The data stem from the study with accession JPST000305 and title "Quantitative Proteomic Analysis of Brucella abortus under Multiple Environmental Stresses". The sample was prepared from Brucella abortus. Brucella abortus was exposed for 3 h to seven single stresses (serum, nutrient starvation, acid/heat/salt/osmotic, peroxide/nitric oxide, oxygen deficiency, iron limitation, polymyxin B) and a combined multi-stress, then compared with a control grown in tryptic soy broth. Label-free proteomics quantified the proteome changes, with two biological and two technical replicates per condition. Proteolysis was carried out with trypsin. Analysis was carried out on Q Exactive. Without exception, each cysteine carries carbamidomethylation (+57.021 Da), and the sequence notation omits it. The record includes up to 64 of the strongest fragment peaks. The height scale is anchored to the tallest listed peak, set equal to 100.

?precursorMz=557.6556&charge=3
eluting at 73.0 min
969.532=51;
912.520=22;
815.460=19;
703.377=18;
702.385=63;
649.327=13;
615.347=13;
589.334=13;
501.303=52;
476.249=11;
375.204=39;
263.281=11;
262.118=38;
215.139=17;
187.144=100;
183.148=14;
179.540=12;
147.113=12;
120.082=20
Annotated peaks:
147.113: y1
501.303: y5
615.347: y6
702.385: y7
815.460: y8
912.520: y9
969.532: y10
215.139: b2
476.249: b4
589.334: b5
187.144: a2
262.118: int. FN
375.204: int. IFN
120.082: imm. F
Peptide call: TIFNLLGPLSNPASVK (99%)
Modifications: none; Molecular formula: C77H127N19O22; Monoisotopic mass: 1669.9403 Da; Explained intensity: 88%; Organism: Brucella abortus; Residues whose order the peaks leave open: T1-I2, F3-N4, P12-V15